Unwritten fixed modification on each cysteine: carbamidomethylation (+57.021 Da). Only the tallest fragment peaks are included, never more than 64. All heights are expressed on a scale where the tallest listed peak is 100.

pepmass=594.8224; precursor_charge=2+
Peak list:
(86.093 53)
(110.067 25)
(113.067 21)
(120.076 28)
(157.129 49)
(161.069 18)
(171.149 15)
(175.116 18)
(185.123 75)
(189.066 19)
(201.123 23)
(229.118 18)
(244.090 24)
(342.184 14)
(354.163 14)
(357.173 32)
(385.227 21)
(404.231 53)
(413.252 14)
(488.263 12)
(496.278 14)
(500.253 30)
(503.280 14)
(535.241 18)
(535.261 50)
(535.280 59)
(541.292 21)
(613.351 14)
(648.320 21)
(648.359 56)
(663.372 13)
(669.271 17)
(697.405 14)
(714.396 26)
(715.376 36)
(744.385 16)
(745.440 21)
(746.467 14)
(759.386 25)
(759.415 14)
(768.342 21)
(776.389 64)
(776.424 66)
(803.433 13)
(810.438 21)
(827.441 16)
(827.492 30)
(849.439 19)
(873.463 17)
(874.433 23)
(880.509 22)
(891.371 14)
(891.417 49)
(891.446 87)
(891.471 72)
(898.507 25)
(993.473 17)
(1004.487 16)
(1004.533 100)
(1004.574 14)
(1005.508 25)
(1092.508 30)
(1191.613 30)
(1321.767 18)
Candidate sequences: {"ALLDQLMGTAR": "99%"}
Mods: none; Chemical formula: C50H89N15O16S; Matched intensity: 26%; Bond coverage: 6 of 10; Taxon: Homo sapiens
Assignments: y4 = 404.231 | y5 = 535.261 | y6 = 648.359 | y7 = 776.424 | y8 = 891.446 | y9 = 1004.533 | b4 = 413.252 | y7-NH3 = 759.386 | y8-NH3 = 874.433

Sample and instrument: Species of origin: Homo sapiens. iPSC protein digest analysed without prefractionation on a two-meter monolithic silica C18 capillary column coupled to a TripleTOF 5600; data searched with ProteinPilot, X!Tandem and Comet against UniProt/Swiss-Prot human. Conditions of this sample: strain: 414C2 induced pluripotent stem cell line; material: cells. Digestion protease: trypsin. Acquisition was done on TripleTOF 5600.